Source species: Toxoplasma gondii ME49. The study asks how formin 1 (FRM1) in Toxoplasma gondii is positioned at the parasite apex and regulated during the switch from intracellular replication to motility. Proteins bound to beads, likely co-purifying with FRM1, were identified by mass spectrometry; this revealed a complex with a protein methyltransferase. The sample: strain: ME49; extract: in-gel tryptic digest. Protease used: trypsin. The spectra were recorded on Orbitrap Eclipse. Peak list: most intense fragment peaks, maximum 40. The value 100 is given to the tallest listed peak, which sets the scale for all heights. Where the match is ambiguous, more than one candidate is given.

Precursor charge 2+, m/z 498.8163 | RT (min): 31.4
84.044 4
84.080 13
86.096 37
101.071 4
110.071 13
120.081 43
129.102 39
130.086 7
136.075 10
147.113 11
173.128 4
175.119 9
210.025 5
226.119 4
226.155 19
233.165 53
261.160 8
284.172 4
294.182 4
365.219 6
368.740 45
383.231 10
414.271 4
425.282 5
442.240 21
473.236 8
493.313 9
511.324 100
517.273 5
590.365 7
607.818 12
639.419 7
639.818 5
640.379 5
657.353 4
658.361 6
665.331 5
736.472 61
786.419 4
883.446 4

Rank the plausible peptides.
FLPKPPVAK [0.99]

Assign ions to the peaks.
  84.080 immonium K-NH3
  86.096 immonium L/I
  120.081 immonium F
  129.102 y(1)-H2O
  130.086 y(1)-NH3
  147.113 y(1)
  226.155 internal PK
  233.165 a(2)
  261.160 b(2)
  294.182 internal PPV
  365.219 internal PPVA
  368.740 y(7)++
  414.271 y(4)
  425.282 y(8)++
  511.324 y(5)
  590.365 internal PKPPVA
  639.419 y(6)
  736.472 y(7)

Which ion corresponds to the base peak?
What appears at m/z 511.324 is y(5), namely the last 5 residues (PPVAK), charge 1+.